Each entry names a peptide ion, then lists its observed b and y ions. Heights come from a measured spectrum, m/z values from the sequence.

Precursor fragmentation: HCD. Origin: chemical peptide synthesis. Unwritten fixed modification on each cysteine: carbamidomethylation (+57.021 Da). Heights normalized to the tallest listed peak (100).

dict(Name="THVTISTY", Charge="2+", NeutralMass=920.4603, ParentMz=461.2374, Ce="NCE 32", mz=np.array([182.081,239.114,283.129,320.177,338.182,439.230,552.314,639.346]), intensity=np.array([100,66,23,5,59,41,11,6]), label=["y1","b2","y2","b6++","b3","b4","b5","b6"])

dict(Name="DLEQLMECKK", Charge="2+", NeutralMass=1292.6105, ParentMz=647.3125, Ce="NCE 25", mz=np.array([147.113,229.118,275.208,348.164,358.161,435.238,468.736,486.219,533.257,564.281,589.799,599.304,695.321,730.344,808.406,859.387,936.464,1019.417,1065.507,1147.512]), intensity=np.array([21,79,9,1,41,28,25,35,97,42,56,34,100,11,85,10,69,4,54,4]), label=["y1","b2","y2","y5++","b3","y3","y7++","b4","y8++","y4","y9++","b5","y5","b6","y6","b7","y7","b8","y8","b9"])

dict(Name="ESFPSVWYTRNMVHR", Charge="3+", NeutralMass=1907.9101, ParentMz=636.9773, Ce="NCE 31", mz=np.array([175.119,217.082,312.178,411.246,457.243,538.775,631.814,681.348,724.864,773.391,846.925,890.441]), intensity=np.array([9,5,1,1,3,10,31,13,32,100,11,6]), label=["y1","b2","y2","y3","y7++","y8++","y9++","y10++","y11++","y12++","y13++","y14++"])

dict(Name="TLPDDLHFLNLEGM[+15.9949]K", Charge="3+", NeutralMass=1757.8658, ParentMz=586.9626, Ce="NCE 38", mz=np.array([147.113,215.139,294.148,297.152,351.170,480.212,552.779,593.296,609.321,666.834,707.339,724.348,772.874,820.423,967.492,1104.551]), intensity=np.array([60,100,27,2,84,35,27,24,9,3,49,10,14,34,39,18]), label=["y1","b2","y2","y5++","y3","y4","y9++","y5","y10++","y11++","y6","y12++","y13++","y7","y8","y9"])

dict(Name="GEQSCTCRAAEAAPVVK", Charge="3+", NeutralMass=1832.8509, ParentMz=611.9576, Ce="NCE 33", mz=np.array([147.113,173.128,187.071,221.655,246.181,315.130,345.250,402.162,442.302,506.301,513.340,584.377,586.316,636.840,713.419,716.855,760.371,784.456,824.401,855.493]), intensity=np.array([38,3,45,2,45,11,3,6,56,6,12,20,21,36,16,33,100,10,50,5]), label=["y1","y3++","b2","y4++","y2","b3","y3","b4","y4","y10++","y5","y6","y11++","y12++","y7","y13++","y14++","y8","y15++","y9"])